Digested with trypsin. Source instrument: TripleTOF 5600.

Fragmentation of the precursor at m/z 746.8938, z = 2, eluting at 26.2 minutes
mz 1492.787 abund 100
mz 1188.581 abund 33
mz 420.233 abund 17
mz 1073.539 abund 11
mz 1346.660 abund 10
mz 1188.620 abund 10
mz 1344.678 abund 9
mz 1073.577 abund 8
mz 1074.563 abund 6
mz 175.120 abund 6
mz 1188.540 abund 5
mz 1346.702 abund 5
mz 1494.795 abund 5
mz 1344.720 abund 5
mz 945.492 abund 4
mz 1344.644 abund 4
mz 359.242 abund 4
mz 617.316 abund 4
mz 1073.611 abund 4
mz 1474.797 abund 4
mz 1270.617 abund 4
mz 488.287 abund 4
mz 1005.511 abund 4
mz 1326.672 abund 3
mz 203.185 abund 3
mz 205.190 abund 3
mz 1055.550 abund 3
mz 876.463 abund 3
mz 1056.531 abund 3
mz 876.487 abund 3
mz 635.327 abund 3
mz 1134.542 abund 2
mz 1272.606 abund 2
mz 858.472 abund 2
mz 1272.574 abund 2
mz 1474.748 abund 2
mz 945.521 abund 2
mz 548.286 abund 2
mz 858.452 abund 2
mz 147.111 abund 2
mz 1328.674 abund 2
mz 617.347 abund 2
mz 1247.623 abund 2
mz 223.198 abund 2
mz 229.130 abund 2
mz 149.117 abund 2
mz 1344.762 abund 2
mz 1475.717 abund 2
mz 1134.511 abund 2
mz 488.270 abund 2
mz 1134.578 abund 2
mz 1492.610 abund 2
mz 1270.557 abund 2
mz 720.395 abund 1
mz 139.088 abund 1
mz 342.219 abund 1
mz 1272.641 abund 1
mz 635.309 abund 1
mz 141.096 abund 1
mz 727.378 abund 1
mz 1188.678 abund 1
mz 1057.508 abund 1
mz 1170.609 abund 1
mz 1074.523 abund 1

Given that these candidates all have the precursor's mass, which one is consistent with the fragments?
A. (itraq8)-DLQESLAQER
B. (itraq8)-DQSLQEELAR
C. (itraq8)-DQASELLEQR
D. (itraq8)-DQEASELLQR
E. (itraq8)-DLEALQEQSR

Best fit: B
Count of matched b and y ions: 3 for A, 13 for B, 4 for C, 4 for D and 3 for E.

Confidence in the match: secure
Peak labels:
ion	m/z
parent	1492.787
b1	420.233
y9	1073.577
y1	175.120
y8	945.492
y3	359.242
y5	617.316
y4	488.287
b6	1005.511
y9-H2O	1055.550
b5	876.463
y9-NH3	1056.531
b3	635.327
b7	1134.542
y7	858.472
b8	1247.623
y2-NH3	229.130
y3-NH3	342.219
y6-H2O	727.378